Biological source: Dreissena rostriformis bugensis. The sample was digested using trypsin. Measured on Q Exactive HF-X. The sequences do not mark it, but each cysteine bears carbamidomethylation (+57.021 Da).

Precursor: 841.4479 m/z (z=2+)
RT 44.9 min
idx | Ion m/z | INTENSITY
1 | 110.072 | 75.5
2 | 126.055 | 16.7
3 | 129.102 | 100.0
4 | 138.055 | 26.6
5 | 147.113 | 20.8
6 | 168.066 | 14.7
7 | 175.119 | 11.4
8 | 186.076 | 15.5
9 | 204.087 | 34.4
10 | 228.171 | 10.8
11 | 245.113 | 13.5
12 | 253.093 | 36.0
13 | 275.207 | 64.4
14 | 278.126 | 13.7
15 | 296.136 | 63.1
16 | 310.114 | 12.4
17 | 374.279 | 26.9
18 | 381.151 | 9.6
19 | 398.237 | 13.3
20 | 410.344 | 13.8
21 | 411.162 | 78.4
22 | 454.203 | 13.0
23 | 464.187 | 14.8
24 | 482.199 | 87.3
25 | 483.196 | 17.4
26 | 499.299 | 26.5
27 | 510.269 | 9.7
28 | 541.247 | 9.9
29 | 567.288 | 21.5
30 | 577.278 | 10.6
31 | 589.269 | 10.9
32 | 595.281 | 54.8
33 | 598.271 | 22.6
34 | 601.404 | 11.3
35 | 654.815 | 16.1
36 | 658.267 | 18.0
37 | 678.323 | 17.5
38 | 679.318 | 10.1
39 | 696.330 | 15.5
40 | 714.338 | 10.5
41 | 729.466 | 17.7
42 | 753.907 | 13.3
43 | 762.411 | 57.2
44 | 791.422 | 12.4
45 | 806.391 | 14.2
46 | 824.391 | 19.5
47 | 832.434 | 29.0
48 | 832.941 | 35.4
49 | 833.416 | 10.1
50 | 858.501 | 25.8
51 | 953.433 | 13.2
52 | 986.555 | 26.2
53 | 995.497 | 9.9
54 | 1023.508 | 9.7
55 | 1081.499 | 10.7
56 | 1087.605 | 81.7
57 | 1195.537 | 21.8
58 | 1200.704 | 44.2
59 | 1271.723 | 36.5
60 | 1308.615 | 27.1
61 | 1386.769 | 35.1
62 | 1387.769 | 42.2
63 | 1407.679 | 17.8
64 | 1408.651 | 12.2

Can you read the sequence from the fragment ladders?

The precursor is at m/z 841.4479, its charge is 2+, and its neutral mass is 1680.881 Da.

y series read C-terminus first; origin at water plus a proton (19.018):
y1 147.113: +128.095 = K
y2 275.207: +128.094 = K
y3 374.279: +99.072 = V
y5 601.404: +227.125 = perhaps A + R, or L/I + N, or Q + V (order unknown)
y6 729.466: +128.062 = Q
y7 858.501: +129.035 = E
y8 986.555: +128.054 = Q
y9 1087.605: +101.050 = T
y10 1200.704: +113.099 = L/I
y11 1271.723: +71.019 = A
y12 1386.769: +115.046 = D
From the last y ion up to MH+: 295.12 = residues not identified by this step

Reading the b ions from the N-terminus, with a proton (1.007) as the start:
b? 296.136: +295.129 = residues not identified by this step
b? 411.162: +115.026 = D
b? 482.199: +71.037 = A
b? 595.281: +113.082 = L/I
b? 696.330: +101.049 = T
b? 824.391: +128.061 = Q
b? 953.433: +129.042 = E
b? 1081.499: +128.066 = Q
b? 1195.537: +114.038 = N
b? 1308.615: +113.078 = L/I
b? 1407.679: +99.064 = V
From the final b ion to the full peptide (MH+, water subtracted): 256.20 = tentatively K + K

The steps fix [gap 295.129]DALTQEQNLVKK, where a mass stands for residues that they leave open. Any L could be I.

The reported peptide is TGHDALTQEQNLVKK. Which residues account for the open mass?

TGH weighs 295.128, for the gap of 295.129.
Total: 1680.879 Da calculated, 1680.881 Da from the precursor.

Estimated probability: 99%
Peak annotations: 110.072 = H immonium; 129.102 = y1-H2O; 147.113 = y1; 228.171 = int(VK); 253.093 = int(HD); 275.207 = y2; 278.126 = b3-H2O; 296.136 = b3; 310.114 = int(GHD); 374.279 = y3; 381.151 = int(GHDA); 411.162 = b4; 454.203 = a5; 464.187 = b5-H2O; 482.199 = b5; 541.247 = b10++; 567.288 = a6; 577.278 = b6-H2O; 589.269 = b11-H2O++; 595.281 = b6; 598.271 = b11++; 601.404 = y5; 654.815 = b12++; 678.323 = b7-H2O; 696.330 = b7; 729.466 = y6; 753.907 = y13-NH3++; 762.411 = y13++; 806.391 = b8-H2O; 824.391 = b8; 832.434 = parent-H2O++; 832.941 = parent-NH3++; 858.501 = y7; 953.433 = b9; 986.555 = y8; 1081.499 = b10; 1087.605 = y9; 1195.537 = b11; 1200.704 = y10; 1271.723 = y11; 1308.615 = b12; 1386.769 = y12; 1387.769 = y12 iso1; 1407.679 = b13